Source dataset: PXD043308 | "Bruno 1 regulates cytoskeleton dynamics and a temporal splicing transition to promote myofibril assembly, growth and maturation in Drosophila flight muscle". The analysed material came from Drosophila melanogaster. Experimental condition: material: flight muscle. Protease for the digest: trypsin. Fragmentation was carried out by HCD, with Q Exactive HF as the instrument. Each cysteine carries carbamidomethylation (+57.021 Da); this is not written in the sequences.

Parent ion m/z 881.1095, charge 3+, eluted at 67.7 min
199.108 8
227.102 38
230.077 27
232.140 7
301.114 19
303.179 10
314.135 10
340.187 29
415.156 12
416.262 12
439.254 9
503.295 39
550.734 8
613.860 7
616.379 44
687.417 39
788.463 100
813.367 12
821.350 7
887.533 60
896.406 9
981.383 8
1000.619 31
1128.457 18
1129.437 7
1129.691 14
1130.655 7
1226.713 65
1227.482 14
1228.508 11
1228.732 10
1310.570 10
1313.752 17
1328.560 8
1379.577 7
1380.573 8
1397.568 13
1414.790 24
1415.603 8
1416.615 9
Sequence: NDANPATHCFVTSPELVTALSIAGR
Certainty: 0.99
Modified residues: only the fixed ones; Monoisotopic mass: 2640.2966 Da; Error: +3.8 ppm; Bonds covered: 18 of 24; Taxon: Drosophila melanogaster; Neutral mass: 2640.307 Da
Fragment annotation: 232.140: y2, 303.179: y3, 416.262: y4, 503.295: y5, 616.379: y6, 687.417: y7, 788.463: y8, 887.533: y9, 1000.619: y10, 1226.713: y12, 613.860: y12^2+, 1313.752: y13, 1414.790: y14, 230.077: b2, 301.114: b3, 415.156: b4, 821.350: b8, 981.383: b9, 1128.457: b10, 1328.560: b12, 1415.603: b13, 1310.570: b12-18, 199.108: int. PE-28, 227.102: int. PE, 314.135: int. SPE, 340.187: int. PEL, 439.254: int. PELV, 1416.615: b13 isotope